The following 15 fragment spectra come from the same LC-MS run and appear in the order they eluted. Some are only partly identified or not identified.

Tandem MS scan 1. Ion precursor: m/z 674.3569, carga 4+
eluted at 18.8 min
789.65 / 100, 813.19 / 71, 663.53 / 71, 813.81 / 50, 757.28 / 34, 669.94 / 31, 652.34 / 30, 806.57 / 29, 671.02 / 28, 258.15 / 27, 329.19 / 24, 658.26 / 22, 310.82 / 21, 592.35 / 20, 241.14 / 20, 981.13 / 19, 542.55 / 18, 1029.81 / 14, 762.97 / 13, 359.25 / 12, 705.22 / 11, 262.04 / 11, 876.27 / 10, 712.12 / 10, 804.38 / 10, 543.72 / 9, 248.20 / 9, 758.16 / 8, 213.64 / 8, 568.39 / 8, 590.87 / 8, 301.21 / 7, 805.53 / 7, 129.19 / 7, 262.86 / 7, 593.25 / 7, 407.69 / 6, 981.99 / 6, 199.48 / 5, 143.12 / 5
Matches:
  LRLEASTSDPLPAGGGSVLPGSRDPSR at M+2 (low)
Assigned peaks: 757.28 [y7-NH3], 652.34 [b6-H2O], 592.35 [b11++], 542.55 [y10++], 359.25 [y3 or y6++], 705.22 [b14++], 262.04 [y2], 758.16 [y7-NH3 M+1]

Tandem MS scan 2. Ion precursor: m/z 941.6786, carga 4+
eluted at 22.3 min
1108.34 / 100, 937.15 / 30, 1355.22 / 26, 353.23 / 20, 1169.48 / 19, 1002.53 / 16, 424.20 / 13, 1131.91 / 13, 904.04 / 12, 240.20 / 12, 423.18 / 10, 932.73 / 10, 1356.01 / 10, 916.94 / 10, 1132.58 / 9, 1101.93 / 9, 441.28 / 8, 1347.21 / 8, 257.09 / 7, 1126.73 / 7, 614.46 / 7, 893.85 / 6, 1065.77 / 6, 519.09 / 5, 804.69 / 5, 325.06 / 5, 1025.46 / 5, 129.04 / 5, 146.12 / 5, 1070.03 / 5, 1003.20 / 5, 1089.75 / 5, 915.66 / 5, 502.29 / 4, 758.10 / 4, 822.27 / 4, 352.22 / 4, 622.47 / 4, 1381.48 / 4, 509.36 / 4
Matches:
  QQLAPGYPKAPGSSEDSSDTSSEDEEDAKRPQMPK at M+1 (low)
  QQLAPGYPKAPGSSEDSSDTSSEDEEDAKRPQ[Deamidated]MPK (very low)
  QQLAPGYPKAPGSSEDSSDTSSEDEEDAKR[Deamidated]PQMPK (very low)
Assigned peaks (top candidate): 1108.34 [y31+++], 937.15 [prec-H2O++++], 1355.22 [y25++], 353.23 [b3-NH3], 1002.53 [y28+++], 424.20 [b4-NH3], 1131.91 [y32+++], 904.04 [y25+++], 240.20 [b2-NH3], 423.18 [b4-H2O], 441.28 [b4], 1347.21 [b26++], 257.09 [b2], 1126.73 [y20++], 1025.46 [y18++], 352.22 [b3-H2O]

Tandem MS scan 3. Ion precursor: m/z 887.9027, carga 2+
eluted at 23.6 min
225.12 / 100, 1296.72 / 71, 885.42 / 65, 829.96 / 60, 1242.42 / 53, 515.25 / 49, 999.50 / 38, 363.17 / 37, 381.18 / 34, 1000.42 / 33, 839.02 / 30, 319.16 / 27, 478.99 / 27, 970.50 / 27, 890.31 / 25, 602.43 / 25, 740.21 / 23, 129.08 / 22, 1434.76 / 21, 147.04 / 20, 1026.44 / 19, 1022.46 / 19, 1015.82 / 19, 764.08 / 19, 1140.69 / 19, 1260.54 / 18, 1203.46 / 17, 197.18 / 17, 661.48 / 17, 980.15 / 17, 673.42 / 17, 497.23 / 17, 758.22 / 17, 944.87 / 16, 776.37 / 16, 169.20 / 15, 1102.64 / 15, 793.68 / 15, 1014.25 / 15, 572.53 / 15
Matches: none found

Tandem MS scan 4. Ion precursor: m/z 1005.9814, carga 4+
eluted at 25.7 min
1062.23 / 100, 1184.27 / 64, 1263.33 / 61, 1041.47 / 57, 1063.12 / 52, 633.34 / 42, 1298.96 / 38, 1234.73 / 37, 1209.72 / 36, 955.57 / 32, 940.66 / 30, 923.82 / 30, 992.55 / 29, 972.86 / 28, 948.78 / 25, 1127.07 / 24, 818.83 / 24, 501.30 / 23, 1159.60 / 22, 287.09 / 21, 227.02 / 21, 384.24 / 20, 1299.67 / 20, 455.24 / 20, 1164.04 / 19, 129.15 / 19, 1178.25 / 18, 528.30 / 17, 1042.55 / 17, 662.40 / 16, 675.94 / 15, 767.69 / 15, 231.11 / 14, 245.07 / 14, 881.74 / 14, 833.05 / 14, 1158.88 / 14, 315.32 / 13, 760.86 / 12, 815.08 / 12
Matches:
  VNTKAPETEAPASQAGTDEPEPEGTAVQVQENQDTRPK at M+1 (medium)
Assigned peaks: 1062.23 [y19++], 1184.27 [y21++], 1263.33 [y23++], 1041.47 [b10], 1298.96 [y24++], 1234.73 [y22++], 1209.72 [b12], 940.66 [b19-H2O++], 501.30 [y4], 287.09 [a3], 227.02 [y2-NH3], 129.15 [y1-H2O], 1042.55 [b10 M+1], 315.32 [b3]

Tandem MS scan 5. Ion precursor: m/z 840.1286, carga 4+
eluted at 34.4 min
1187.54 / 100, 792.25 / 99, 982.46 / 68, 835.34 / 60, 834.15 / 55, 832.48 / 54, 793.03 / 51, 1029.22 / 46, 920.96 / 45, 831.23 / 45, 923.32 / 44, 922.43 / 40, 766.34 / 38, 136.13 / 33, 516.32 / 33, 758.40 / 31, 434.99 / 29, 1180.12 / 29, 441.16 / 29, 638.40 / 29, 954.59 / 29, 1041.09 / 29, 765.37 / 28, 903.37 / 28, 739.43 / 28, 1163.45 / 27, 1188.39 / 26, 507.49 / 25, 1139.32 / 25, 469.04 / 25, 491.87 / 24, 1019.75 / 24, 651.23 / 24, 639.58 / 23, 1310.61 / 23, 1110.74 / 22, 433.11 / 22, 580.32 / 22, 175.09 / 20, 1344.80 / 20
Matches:
  NRGLKEGINPGYDDYADSDEDQHDAYLER at M+2 (high)
Assigned peaks: 1187.54 [y20++], 792.25 [y20+++], 982.46 [b9], 835.34 [prec-H2O++++], 832.48 [y14++], 1029.22 [y17++ or y27+++], 766.34 [y6], 136.13 [Imm-Y], 516.32 [y8++], 434.99 [b8++], 441.16 [b4], 638.40 [y10++], 1041.09 [b19++], 765.37 [b14++], 903.37 [y7], 739.43 [y12++], 1163.45 [b21++], 1139.32 [y19++], 491.87 [b9++], 1019.75 [y17-H2O++], 651.23 [y5], 1110.74 [y18++], 580.32 [y4], 175.09 [y1]

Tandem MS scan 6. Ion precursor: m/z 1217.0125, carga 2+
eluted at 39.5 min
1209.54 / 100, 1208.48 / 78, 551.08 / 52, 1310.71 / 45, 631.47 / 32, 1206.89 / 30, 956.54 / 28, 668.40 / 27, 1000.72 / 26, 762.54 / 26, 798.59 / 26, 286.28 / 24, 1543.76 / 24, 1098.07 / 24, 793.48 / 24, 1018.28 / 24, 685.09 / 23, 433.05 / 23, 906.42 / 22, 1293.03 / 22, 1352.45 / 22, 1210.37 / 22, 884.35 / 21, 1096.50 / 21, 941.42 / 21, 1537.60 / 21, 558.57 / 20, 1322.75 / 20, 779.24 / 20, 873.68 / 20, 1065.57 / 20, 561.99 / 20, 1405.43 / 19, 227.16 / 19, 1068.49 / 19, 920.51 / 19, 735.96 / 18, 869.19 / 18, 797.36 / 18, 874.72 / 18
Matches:
  SSEESESDSGETPAAATLTTS[Phospho]PAK (low)
  SSEESESDSGETPAAATLTT[Phospho]SPAK (very low)
The peaks do not settle the modification site.
Assigned peaks (top candidate): 631.47 [b6-H2O], 286.28 [b3-H2O], 433.05 [b4], 1096.50 [a11], 779.24 [y7-H2O], 1065.57 [y21++], 797.36 [y7]

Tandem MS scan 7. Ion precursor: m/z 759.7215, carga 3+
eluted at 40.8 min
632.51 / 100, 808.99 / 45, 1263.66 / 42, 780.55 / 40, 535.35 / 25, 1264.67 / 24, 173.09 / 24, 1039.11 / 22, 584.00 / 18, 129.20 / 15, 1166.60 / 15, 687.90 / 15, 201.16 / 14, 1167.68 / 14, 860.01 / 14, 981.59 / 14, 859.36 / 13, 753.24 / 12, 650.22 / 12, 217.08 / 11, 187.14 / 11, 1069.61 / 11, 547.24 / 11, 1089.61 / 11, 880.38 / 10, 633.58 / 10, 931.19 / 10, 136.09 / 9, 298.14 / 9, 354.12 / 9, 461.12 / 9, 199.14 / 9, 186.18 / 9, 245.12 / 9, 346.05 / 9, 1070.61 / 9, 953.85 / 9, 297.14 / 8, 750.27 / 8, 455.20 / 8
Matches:
  VTDEDTGPAQPPPPSKLPGAFR (fairly high)
Assigned peaks: 632.51 [y12++], 808.99 [y16++], 1263.66 [y12], 780.55 [y15++], 535.35 [y10++], 1264.67 [y12 M+1], 173.09 [a2], 1039.11 [y20++], 584.00 [y11++], 1166.60 [y11], 201.16 [b2], 981.59 [y19++], 859.36 [y17++], 1069.61 [y10], 547.24 [y5], 1089.61 [y21++], 298.14 [b3-H2O], 1070.61 [y10 M+1]

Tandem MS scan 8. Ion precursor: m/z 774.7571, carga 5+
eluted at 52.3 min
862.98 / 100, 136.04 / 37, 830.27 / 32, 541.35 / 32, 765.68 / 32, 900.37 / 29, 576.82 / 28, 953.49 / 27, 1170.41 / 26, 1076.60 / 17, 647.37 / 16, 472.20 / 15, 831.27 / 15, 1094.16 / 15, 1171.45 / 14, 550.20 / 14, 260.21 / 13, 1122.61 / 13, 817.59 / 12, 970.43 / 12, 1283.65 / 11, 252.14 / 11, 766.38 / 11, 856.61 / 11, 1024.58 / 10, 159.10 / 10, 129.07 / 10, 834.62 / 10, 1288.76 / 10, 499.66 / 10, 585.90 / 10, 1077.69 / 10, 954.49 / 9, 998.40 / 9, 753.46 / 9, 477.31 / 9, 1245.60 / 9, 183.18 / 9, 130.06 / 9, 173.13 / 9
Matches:
  DRWDEAGPATALPSSAGPGQGHEADGQWATSEFREGK at M+1 (fairly high)
Assigned peaks: 862.98 [y25+++], 830.27 [b7], 541.35 [b10-H2O++], 765.68 [y6], 953.49 [y8], 1170.41 [b11], 472.20 [y4-NH3], 831.27 [b7 M+1], 1094.16 [y20++], 1171.45 [b11 M+1], 550.20 [b10++], 1122.61 [y21++], 970.43 [a9], 1283.65 [b12], 1024.58 [y9], 159.10 [Imm-W], 129.07 [y1-H2O], 499.66 [b9++], 585.90 [b11++], 954.49 [y8 M+1], 998.40 [b9], 477.31 [y8++]

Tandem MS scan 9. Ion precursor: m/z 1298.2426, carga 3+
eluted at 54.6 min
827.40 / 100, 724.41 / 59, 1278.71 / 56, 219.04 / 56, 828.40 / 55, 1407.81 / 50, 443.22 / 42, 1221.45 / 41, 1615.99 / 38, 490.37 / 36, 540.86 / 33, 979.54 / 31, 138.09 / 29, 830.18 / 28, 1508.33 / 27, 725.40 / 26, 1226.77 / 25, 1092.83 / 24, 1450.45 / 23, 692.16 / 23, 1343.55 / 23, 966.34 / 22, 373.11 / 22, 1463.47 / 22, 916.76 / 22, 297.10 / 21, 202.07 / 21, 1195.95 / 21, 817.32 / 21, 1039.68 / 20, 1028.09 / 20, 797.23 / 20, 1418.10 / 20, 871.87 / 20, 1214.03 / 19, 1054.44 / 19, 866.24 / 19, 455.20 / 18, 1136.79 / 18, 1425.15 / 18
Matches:
  AM[Oxidation]AQ[Deamidated]EDSESLEEDSSSEEEDETPAQATPLGRLPQAK (very low)
  AM[Oxidation]AQEDSESLEEDSSSEEEDETPAQATPLGRLPQAK at M+1 (very low)
Assigned peaks (top candidate): 724.41 [y14++], 1278.71 [y24++], 219.04 [b2], 1407.81 [y26++], 443.22 [y4], 1221.45 [y23++], 1615.99 [y30++], 490.37 [y9++], 540.86 [y10++], 979.54 [y9], 1343.55 [y25++], 966.34 [b9]

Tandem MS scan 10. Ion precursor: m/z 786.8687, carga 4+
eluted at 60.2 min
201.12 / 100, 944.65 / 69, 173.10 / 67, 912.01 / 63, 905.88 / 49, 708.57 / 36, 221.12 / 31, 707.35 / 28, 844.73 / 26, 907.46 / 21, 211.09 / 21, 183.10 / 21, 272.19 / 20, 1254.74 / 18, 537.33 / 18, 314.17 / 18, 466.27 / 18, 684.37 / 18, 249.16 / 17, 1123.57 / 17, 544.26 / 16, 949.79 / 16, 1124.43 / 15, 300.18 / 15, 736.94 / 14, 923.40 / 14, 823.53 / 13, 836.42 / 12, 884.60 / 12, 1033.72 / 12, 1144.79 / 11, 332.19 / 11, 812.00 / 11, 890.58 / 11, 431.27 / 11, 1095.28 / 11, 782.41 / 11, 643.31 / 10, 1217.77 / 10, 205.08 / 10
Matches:
  SLLPSDPM[Oxidation]PSKNISLS[Phospho]SEEEAEGLAGHPR (very low)
  SLLPSDPM[Oxidation]PSKNISLSS[Phospho]EEEAEGLAGHPR (very low)
  SLLPSDPM[Oxidation]PSKNIS[Phospho]LSSEEEAEGLAGHPR (very low)
  SLLPSDPM[Oxidation]PS[Phospho]KNISLSSEEEAEGLAGHPR (very low)
The peaks do not settle the modification site.
Assigned peaks (top candidate): 201.12 [b2], 944.65 [y26+++], 173.10 [a2], 912.01 [y25+++ or y26-H3PO4+++], 707.35 [y7], 844.73 [y23+++], 907.46 [y9], 183.10 [b2-H2O], 272.19 [y2], 537.33 [y5], 314.17 [b3], 466.27 [y4], 836.42 [y8], 1144.79 [y21++], 205.08 [y3++]

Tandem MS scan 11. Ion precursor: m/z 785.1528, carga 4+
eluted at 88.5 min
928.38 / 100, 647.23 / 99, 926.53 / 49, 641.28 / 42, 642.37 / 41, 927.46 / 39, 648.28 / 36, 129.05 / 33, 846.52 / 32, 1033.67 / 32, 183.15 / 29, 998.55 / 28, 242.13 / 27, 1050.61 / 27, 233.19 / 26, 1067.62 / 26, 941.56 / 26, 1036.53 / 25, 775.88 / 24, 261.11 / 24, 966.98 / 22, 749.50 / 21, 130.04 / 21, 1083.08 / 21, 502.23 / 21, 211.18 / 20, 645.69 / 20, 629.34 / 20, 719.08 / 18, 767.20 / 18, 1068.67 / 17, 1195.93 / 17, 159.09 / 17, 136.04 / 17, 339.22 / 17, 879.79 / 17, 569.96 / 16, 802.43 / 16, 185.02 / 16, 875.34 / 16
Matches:
  AGPLAGGVTTFVALYDYESRTETDLSFKK at M+1 (fairly high)
Assigned peaks: 129.05 [b2], 1033.67 [y17++], 1050.61 [y9-H2O], 941.56 [y15++], 1083.08 [y18++], 136.04 [Imm-Y], 339.22 [b4], 802.43 [y13++]

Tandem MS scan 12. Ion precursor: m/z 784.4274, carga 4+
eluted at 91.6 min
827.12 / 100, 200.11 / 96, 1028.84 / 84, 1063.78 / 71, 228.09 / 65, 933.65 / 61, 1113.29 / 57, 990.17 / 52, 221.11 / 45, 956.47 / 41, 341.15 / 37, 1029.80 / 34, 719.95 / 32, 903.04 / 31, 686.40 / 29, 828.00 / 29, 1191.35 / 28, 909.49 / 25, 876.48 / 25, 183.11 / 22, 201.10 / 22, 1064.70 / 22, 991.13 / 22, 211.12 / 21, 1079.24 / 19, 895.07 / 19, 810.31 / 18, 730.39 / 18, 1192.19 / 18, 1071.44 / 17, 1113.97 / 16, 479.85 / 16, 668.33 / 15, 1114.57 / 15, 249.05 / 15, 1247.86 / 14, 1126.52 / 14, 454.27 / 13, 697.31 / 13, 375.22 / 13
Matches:
  NLISPDLGVVFLNVPENLKDPEPNIKMK at M+1 (low)
  NLISPDLGVVFLN[Deamidated]VPENLKDPEPNIKMK (very low)
Assigned peaks (top candidate): 827.12 [y14++], 200.11 [a2], 1063.78 [y18++], 228.09 [b2], 933.65 [y16++], 1113.29 [y19++], 990.17 [y17++], 956.47 [y8], 341.15 [b3], 903.04 [y24+++], 1191.35 [y21++], 909.49 [b9], 876.48 [y15++], 211.12 [b2-NH3], 810.31 [b8], 730.39 [y6], 1071.44 [y9], 1247.86 [y22++]

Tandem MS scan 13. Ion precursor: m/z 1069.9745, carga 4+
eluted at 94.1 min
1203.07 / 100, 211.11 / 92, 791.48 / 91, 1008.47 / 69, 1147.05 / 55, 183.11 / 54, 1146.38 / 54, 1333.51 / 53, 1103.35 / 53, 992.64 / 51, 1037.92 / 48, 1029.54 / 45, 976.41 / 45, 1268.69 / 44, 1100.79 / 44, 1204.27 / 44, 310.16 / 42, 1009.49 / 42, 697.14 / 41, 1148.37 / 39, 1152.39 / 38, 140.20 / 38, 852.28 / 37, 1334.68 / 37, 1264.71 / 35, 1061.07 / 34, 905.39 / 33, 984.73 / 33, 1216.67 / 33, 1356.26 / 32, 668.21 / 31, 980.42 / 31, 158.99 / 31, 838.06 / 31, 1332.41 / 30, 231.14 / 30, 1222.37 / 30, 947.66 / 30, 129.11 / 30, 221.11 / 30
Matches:
  DKQVSSESDPEGPIAAQMLSFVM[Oxidation]DDPDFESDESDTQRR at M+2 (fairly high)
Assigned peaks: 1203.07 [y20++], 791.48 [y13++], 1146.38 [y19++], 992.64 [b19++], 1029.54 [y17++], 976.41 [b9], 1268.69 [y21++], 1100.79 [y29+++ or b21-H2O++], 1332.41 [y22++], 1222.37 [y10], 221.11 [y3-H2O++]

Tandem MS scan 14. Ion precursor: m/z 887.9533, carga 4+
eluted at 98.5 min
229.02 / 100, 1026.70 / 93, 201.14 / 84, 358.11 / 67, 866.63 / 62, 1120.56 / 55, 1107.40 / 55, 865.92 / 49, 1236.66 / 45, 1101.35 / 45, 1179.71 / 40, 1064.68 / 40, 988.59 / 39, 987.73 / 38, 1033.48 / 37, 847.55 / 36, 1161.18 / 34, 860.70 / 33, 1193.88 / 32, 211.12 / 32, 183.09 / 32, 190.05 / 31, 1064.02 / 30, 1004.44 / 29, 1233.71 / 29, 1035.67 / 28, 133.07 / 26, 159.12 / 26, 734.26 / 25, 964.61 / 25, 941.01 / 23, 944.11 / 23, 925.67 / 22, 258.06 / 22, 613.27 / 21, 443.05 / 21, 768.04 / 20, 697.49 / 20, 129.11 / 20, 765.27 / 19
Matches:
  VEEIDAAILRSQQFEQAADAELSWITETQKK at M+1 (fairly high)
Assigned peaks: 229.02 [b2], 1026.70 [y27+++], 201.14 [a2], 358.11 [b3], 1120.56 [y9], 1107.40 [y29+++], 988.59 [y26+++], 1033.48 [y8], 847.55 [y7], 211.12 [b2-H2O], 1233.71 [y10], 159.12 [Imm-W], 734.26 [y6], 964.61 [y25+++ or b17++], 941.01 [y24+++], 258.06 [y2-NH3], 129.11 [y1-H2O]

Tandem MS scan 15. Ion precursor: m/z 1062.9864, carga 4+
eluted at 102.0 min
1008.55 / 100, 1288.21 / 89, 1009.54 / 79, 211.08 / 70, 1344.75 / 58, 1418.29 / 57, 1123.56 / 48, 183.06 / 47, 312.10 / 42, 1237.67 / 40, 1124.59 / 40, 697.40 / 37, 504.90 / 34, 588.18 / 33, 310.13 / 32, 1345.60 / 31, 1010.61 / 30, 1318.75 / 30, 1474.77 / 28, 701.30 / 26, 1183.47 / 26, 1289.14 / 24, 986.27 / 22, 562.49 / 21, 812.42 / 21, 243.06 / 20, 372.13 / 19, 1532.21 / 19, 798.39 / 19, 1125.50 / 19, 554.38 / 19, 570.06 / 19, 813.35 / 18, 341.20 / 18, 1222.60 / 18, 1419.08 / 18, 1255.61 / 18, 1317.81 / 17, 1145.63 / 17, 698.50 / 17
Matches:
  LSEEEILENQDLFLTSEATDYGRQLHDDYFYHDEL at M+1 (fairly high)
Assigned peaks: 1288.21 [y21++], 1344.75 [y22++], 1418.29 [y23++], 183.06 [b2-H2O], 312.10 [b3-H2O], 1237.67 [y20++], 588.18 [b5], 1318.75 [b23-H2O++], 1474.77 [y24++], 701.30 [b6], 1183.47 [y29+++], 986.27 [y7], 243.06 [y2-H2O], 1532.21 [y25++], 570.06 [b5-H2O], 1145.63 [y28+++]

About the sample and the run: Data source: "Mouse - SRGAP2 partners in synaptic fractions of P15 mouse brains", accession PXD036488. Derived from Mus musculus. Recorded for this sample: strain: Swiss; material: brain synaptic membrane fraction; time: postnatal day 15; extract: co-immunoprecipitation, on-bead tryptic digest. Proteins were proteolysed with trypsin. Fragmentation: HCD; instrument: Orbitrap Fusion. Expect fragment mass errors of up to 0.5 m/z.